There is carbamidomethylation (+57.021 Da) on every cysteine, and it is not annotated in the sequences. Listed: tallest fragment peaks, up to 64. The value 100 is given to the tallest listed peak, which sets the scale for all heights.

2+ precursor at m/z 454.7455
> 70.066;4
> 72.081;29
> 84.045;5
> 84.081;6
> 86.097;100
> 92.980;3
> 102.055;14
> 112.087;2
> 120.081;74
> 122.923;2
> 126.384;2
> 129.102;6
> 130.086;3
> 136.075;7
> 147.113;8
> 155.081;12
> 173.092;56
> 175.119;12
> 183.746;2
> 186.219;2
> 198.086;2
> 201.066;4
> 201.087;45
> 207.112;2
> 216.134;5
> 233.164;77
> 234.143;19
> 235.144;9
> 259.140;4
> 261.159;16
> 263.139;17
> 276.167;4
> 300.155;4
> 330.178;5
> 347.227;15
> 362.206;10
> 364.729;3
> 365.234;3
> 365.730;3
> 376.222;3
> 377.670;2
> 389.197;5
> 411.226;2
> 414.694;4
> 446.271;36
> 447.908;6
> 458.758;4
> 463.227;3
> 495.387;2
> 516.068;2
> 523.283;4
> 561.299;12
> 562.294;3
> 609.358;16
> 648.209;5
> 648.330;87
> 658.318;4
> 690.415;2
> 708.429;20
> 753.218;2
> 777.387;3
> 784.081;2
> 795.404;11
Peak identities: imm(V) (72.081) | imm(L/I) (86.097) | imm(R-NH3) (112.087) | imm(F) (120.081) | internal-AT-H2O (155.081) | internal-AT (173.092) | y1+ (175.119) | a2+ (233.164) | y2-NH3+ (259.140) | b2+ (261.159) | y2+ (276.167) | b3-H2O+ (330.178) | y7-H2O++ (389.197) | y4+ (446.271) | y5+ (561.299) | b5+ (562.294) | y6+ (648.330) | y7-H2O+ (777.387) | y7+ (795.404)
ID: LFSDVATR
Assignment confidence: almost certain
Other candidates: none in contention
Formula: C40H65N11O13 | Theoretical neutral mass: 907.4763 Da | Bonds covered: 7 of 7 | Protein match: Large ribosomal subunit protein bL17 (rplQ, A0ABN3ZHH9) | Organism: Bacillus atrophaeus | Measured neutral mass: 907.476 Da
Further peaks fit a co-eluting peptide: AEVYVLSK (2+, m/z 454.76): y1+ (147.113) | b2+ (201.087) | y2+ (234.143) | b3+ (300.155) | y3+ (347.227) | y5+ (609.358) | y6+ (708.429)

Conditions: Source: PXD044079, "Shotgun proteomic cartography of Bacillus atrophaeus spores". The sample was obtained from Bacillus atrophaeus ATCC 9372. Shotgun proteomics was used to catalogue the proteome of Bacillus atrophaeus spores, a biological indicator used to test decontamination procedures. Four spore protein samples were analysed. The sample: strain: ATCC 9372; material: spores; extract: SDS-PAGE single band, trypsin digest. The protease used was trypsin. Instrument of acquisition: Q Exactive HF.